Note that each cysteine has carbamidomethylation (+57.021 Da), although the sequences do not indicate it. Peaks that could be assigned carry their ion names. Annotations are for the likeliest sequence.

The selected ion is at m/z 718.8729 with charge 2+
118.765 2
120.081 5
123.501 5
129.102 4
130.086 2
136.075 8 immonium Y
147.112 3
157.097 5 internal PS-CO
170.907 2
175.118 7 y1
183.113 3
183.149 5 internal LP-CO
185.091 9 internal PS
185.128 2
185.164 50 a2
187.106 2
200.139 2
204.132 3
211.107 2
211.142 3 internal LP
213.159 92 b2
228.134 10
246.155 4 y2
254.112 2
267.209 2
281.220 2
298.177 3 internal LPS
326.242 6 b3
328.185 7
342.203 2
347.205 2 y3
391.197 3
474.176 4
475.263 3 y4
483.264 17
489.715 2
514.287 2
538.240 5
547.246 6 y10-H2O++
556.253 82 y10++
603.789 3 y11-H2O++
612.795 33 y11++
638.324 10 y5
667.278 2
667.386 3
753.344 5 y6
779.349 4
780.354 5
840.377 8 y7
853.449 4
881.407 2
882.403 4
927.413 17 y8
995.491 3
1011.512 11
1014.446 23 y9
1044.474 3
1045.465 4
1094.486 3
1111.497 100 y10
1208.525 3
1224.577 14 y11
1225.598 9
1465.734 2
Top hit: IVLPSSSDYQTAR - near certain
Monoisotopic mass: 1435.7307 Da
Mass error: +0.4 ppm
Matched intensity: 76%
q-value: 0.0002
Measured neutral mass: 1435.731 Da
Order taken from the database: I1-V2
Probably co-isolated: IVDVGTGEALPPNR (2+, m/z 719.39): 328.185: b3, 483.264: y4, 667.386: y6, 853.449: y8, 1011.512: y10

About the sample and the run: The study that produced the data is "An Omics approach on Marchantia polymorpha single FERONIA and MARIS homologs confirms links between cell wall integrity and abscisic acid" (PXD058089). Taxonomy: Marchantia polymorpha. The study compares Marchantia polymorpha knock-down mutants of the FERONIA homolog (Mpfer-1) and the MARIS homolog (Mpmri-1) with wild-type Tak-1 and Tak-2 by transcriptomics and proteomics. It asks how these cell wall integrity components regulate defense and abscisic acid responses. Sample details: run type: fraction series; material: thallus with rhizoids; pooled conditions: Tak-1, Tak-2, Mpfer-1, Mpmri-1; extract: strong cation exchange fractionation; fraction: SCX fraction 5. Proteins were cut into peptides with trypsin. Instrument: Q Exactive Plus; fragmentation: HCD.